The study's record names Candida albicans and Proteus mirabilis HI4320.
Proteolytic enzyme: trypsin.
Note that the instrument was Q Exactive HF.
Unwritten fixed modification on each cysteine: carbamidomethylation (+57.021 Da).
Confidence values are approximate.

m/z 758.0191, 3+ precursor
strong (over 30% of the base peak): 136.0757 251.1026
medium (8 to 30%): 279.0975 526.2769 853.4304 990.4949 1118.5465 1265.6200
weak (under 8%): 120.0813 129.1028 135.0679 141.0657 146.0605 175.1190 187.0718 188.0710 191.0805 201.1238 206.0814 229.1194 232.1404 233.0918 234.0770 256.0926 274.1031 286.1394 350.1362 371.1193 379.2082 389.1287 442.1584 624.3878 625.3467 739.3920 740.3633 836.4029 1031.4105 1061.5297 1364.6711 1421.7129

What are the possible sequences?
{"DYADGTDLGVFGAHNNVFFGR": 0.99}

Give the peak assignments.
251.1026 -> a2, 136.0757 -> imm Y, 279.0975 -> b2, 526.2769 -> y4, 1118.5465 -> y10, 1265.6200 -> y11, 853.4304 -> y7, 990.4949 -> y8, 256.0926 -> DGT-18 internal, 120.0813 -> imm F, 1421.7129 -> y13, 379.2082 -> y3, 739.3920 -> y6, 232.1404 -> y2, 175.1190 -> y1, 286.1394 -> DLG internal, 274.1031 -> DGT internal, 201.1238 -> DL-28 internal, 625.3467 -> y5, 1061.5297 -> y9, 350.1362 -> b3, 229.1194 -> DL internal, 389.1287 -> DGTD internal, 187.0718 -> AD internal, 1364.6711 -> y12, 836.4029 -> y7-17

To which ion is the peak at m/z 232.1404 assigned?
The signal at m/z 232.1404 is annotated y2: the last 2 residues (GR), charge 1+.